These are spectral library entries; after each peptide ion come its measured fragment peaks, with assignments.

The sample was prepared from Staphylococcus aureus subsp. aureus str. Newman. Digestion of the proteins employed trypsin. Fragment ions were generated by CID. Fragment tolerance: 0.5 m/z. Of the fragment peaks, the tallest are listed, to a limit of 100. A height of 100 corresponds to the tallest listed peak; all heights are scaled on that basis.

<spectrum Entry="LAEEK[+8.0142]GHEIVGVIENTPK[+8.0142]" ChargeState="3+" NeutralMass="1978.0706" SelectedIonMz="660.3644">
<mz_array>314.1 383.3 398.3 416.3 437.8 443.3 451.9 457.0 461.5 465.9 467.3 485.4 486.6 494.5 501.4 504.4 508.2 508.9 514.0 530.0 535.3 543.7 544.5 549.2 550.3 557.8 558.5 572.6 574.5 578.6 579.4 586.4 587.1 593.0 595.7 596.4 597.5 617.6 622.0 622.9 627.2 633.7 635.9 636.5 640.4 641.2 642.3 642.9 646.5 648.9 650.9 651.6 677.9 678.7 684.3 687.6 691.8 692.7 707.9 708.7 709.6 710.6 746.2 746.9 757.2 769.2 773.6 779.3 786.7 807.3 808.6 812.9 813.8 824.8 831.7 832.9 833.7 834.6 847.8 848.7 860.7 864.6 865.6 866.7 889.4 898.0 898.7 902.6 903.9 930.7 931.7 933.9 946.7 963.7 964.7 965.8 1015.6 1060.6 1077.8 1092.8</mz_array>
<intensity_array>5 4 7 16 5 8 36 7 9 8 7 5 6 19 10 4 49 14 7 6 9 28 12 15 6 49 18 7 5 6 33 20 14 10 7 19 4 4 19 10 9 5 51 19 7 6 10 7 10 13 10 6 4 6 6 13 4 18 17 7 49 9 61 13 8 8 6 8 10 4 22 5 6 5 10 5 14 4 7 7 4 15 100 22 15 28 7 13 4 7 5 10 8 7 41 7 7 8 5 4</intensity_array>
<annotation>"" "" "" "" "" "b4+" "b8++" "" "" "" "y4+" "" "" "" "" "" "b9++" "" "" "" "" "" "" "b10-H2O++" "" "b10++" "" "" "" "" "b5+" "b11++" "" "" "" "y5+" "y5+ M+1" "" "" "" "" "" "b12++" "" "" "" "" "" "" "" "" "" "" "" "" "" "" "b13++" "" "" "y6+" "y6+ M+1" "" "" "b14++" "y14++" "b7+" "" "" "" "y7+" "" "" "" "" "" "y15++" "" "" "" "" "b16++" "y8+" "y8+ M+1" "" "y16++" "" "b8+" "" "" "" "y17++" "y9-H2O+" "" "y9+" "y9+ M+1" "b9+" "" "y10+" ""</annotation>
</spectrum>
Probability: 99%